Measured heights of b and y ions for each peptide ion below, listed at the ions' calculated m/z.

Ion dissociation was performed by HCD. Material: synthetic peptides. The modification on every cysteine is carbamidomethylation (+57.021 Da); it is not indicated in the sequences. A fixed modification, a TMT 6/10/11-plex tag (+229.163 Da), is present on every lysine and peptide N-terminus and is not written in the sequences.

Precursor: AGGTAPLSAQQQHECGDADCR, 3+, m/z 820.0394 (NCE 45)
175.119	20	y1
301.207	10	b1
335.150	99	y2
358.229	5	b2
415.250	11	b3
516.298	57	b4
521.214	18	y4
587.335	100	b5
684.388	4	b6
693.262	3	y6
797.472	11	b7
853.293	9	y7
884.504	10	b8
955.541	7	b9
982.335	4	y8
1083.600	3	b10
1119.394	4	y9

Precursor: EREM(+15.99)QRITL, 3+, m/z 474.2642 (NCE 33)
132.102	85	y1
233.150	100	y2
258.161	43	b2++
322.682	31	b3++
396.200	14	b4++
502.335	18	y4
531.790	12	y8++
538.279	9	b6++
630.393	31	y5
777.429	3	y6
906.471	3	y7

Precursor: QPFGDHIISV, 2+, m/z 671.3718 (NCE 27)
205.118	2	y2
318.202	2	y3
358.229	4	b1
456.232	94	b6++
512.774	100	b7++
568.345	1	y5
569.316	76	b8++
612.832	26	b9++
774.398	7	b5
911.457	8	b6
984.515	1	y9
1024.541	3	b7

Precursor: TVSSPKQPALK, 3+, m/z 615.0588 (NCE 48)
331.218	100	b1
376.276	87	y1
430.286	46	b2
489.360	37	y2
517.318	52	b3
529.834	19	b6++
560.397	22	y3
571.887	3	y6++
593.863	15	b7++
604.350	39	b4
620.413	5	y7++
642.390	5	b8++
657.450	89	y4
663.929	6	y8++
677.908	4	b9++
707.445	2	y9++
785.508	5	y5

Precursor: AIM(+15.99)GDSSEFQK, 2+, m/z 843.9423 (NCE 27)
301.207	71	b1
376.276	50	y1
414.291	79	b2
504.334	29	y2
561.327	29	b3
651.403	43	y3
693.842	7	y10++
733.375	93	b5
780.445	14	y4
820.407	14	b6
867.477	14	y5
954.509	100	y6
1036.482	21	b8
1126.558	29	y8
1183.550	7	b9
1273.593	21	y9
1311.609	14	b10
1386.677	14	y10